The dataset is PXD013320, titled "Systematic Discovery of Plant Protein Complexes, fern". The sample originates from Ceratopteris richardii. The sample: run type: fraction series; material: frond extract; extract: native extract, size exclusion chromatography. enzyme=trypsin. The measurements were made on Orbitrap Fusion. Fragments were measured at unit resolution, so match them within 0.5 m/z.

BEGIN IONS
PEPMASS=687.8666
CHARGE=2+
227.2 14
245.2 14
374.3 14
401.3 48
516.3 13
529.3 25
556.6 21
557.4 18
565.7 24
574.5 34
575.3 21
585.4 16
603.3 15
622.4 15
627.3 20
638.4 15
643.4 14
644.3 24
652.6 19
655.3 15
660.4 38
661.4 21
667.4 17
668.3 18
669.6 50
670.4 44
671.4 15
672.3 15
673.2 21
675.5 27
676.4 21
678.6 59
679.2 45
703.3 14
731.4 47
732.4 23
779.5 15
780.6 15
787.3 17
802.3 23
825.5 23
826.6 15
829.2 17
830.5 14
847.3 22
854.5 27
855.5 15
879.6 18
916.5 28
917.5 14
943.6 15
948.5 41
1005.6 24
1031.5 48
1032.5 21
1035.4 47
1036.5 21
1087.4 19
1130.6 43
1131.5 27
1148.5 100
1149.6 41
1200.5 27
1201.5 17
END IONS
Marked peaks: b2+ = 245.2, y3+ = 401.3, y9++ = 516.3, y4+ = 529.3, y10++ = 565.7, y11++ = 622.4, b6-NH3+ = 627.3, b6+ = 644.3, y5+ = 660.4, y5+ 13C = 661.4, precursor-H2O++ = 678.6, y6+ = 731.4, y6+ 13C = 732.4, b8-NH3+ = 829.2, y8+ = 916.5, y8+ 13C = 917.5, y9+ = 1031.5, y9+ 13C = 1032.5, b10+ = 1087.4, y10+ = 1130.6, y10+ 13C = 1131.5, b11+ = 1200.5, b11+ 13C = 1201.5
Proposed peptide: MLVDNAAMQLIR 99%
PTMs: none
Formula: C58H103N17O17S2
Precursor error: +2.0 ppm
Explained intensity: 39%
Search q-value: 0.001
Protein match: 3-isopropylmalate dehydrogenase (KP509_37G068000, A0A8T2Q8P5)
Organism: Ceratopteris richardii
Neutral mass: 1373.719 Da
Order not shown by the fragments: N5-A6